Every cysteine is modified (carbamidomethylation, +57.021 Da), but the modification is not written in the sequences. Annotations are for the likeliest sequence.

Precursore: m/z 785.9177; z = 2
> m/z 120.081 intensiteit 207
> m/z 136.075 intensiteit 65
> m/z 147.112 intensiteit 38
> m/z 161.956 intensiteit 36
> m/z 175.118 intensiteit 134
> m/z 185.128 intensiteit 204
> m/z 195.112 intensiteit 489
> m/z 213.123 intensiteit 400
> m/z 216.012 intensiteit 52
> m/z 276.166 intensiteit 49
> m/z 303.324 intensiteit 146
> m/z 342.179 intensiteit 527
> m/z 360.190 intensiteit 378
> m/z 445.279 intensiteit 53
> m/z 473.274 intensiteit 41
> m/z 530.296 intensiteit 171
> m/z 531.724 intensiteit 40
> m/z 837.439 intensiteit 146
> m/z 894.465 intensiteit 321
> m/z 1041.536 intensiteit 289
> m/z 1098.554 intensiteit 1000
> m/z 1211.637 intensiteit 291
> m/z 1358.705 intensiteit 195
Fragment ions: y1 (175.118), y2 (276.166), y7 (837.439), y8 (894.465), y9 (1041.536), y10 (1098.554), y11 (1211.637), y12 (1358.705), b2 (213.123), b3 (360.190), b4 (473.274), b5 (530.296), b2-H2O (195.112), b3-H2O (342.179), a2 (185.128), a4 (445.279), immonium F (120.081)
First choice: (+26)-VSFIGFGSFEVVTR
Probability: 90%
Not ruled out: none found
Mods: an acetaldehyde adduct on the N-terminus
Calculated monoisotopic mass: 1569.8191 Da
Matched intensity: 93%
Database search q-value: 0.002
From protein: Non-specific DNA-binding protein (NAMH_1094, B9LA34)
Precursor neutral mass: 1569.821 Da
Order not shown by the fragments: V1-S2, S8-V12

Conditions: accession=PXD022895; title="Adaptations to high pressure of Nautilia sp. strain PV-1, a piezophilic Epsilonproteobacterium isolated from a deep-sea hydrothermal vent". Species of origin: Nautilia sp. PV-1. The study examines how hydrostatic pressure affects protein expression in a piezophilic, thermophilic, chemolithoautotrophic deep-sea vent bacterium. Cells were grown in a high-pressure continuous culture at high pressure (20 MPa) and low pressure, and in low-pressure batch culture, and compared by label-free spectral-counting proteomics with two biological and two technical replicates. The sample: strain: PV-1; material: cells; genome: NZ_CP026530. Proteolytic enzyme: trypsin. MS used: Q Exactive HF.